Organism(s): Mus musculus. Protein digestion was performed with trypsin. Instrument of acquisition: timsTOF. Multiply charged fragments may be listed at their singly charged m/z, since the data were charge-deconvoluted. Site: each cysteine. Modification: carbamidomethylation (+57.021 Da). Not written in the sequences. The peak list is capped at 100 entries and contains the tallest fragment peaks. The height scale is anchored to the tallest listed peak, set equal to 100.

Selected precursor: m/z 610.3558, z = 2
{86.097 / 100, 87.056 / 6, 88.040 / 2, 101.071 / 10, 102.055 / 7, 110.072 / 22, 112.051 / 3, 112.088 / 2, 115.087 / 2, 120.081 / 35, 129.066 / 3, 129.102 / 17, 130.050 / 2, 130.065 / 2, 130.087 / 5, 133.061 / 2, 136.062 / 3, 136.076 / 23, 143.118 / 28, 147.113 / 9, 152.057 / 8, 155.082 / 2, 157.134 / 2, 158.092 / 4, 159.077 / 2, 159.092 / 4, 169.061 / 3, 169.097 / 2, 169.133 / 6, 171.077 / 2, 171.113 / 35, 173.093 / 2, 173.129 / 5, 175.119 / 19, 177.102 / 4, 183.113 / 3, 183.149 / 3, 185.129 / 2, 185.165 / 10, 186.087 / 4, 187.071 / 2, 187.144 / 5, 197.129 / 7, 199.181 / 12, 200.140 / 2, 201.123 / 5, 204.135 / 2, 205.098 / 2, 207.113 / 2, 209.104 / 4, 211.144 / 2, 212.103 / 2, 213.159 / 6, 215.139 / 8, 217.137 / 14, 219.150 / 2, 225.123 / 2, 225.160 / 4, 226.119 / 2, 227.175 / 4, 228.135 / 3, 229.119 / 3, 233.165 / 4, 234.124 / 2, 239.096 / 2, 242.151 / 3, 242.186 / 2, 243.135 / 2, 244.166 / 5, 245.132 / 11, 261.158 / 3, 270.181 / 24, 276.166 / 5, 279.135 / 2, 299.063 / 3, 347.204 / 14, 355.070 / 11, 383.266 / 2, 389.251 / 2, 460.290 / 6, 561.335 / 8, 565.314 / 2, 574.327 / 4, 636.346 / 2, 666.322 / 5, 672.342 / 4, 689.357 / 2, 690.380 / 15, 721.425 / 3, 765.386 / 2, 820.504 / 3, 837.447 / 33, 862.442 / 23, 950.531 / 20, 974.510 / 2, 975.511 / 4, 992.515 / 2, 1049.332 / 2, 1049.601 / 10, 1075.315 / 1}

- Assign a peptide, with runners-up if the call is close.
  AVVLFETATLR (99%)

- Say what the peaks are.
  86.097 immonium L/I; 102.055 immonium E; 112.088 immonium R-NH3; 120.081 immonium F; 143.118 a_2; 155.082 int. TA-H2O; 158.092 y_1-NH3; 171.113 b_2; 173.093 int. TA; 175.119 y_1; 185.165 int. VL-CO; 187.144 int. TL-CO; 197.129 int. TL-H2O; 213.159 int. VL; 215.139 int. TL; 233.165 int. LF-CO; 242.186 a_3; 261.158 int. LF; 270.181 b_3; 383.266 b_4; 389.251 y_3; 460.290 y_4; 561.335 y_5; 690.380 y_6; 837.447 y_7; 950.531 y_8; 1049.601 y_9

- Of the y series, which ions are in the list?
  y1, y3, y4, y5, y6, y7, y8 and y9.

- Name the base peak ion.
  m/z 86.097 is identified as immonium L/I, representing the immonium ion of leucine or isoleucine.